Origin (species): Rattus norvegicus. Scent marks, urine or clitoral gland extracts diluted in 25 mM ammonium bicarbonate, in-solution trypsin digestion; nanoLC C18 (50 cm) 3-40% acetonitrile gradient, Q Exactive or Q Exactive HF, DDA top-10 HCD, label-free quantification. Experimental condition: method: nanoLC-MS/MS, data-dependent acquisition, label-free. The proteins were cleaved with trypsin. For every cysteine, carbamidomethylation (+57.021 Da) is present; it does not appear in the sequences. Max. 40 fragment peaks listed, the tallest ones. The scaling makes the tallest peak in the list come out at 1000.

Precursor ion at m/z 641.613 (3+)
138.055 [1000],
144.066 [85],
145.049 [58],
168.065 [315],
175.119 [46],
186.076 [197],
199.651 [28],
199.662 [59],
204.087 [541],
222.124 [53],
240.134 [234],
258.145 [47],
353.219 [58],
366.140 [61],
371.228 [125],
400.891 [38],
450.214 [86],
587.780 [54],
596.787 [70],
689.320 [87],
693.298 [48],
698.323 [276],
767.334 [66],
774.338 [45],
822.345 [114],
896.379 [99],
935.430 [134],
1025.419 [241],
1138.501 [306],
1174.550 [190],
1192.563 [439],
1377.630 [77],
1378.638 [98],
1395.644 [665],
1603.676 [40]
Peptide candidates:
#1 EKIEEN[+730.2644]GSMR	0.90
Molecular formula: C75H127N17O39S
Theoretical neutral mass: 1921.8198 Da
Bonds covered: 5 of 9
Precursor neutral mass: 1921.817 Da
Order taken from the database: E1-K2, E5-N6, G7-M9
Assignments: 138.055 = HexNAc fragment oxonium, 144.066 = HexNAc fragment oxonium, 168.065 = HexNAc-2H2O oxonium, 175.119 = y_1, 186.076 = HexNAc-H2O oxonium, 204.087 = HexNAc oxonium, 240.134 = b_2-18, 258.145 = b_2, 353.219 = b_3-18, 366.140 = HexHexNAc oxonium, 371.228 = b_3, 450.214 = y_4, 596.787 = Y0^2, 693.298 = y_6, 698.323 = Y1^2, 822.345 = y_7, 935.430 = y_8, 1192.563 = Y0, 1395.644 = Y1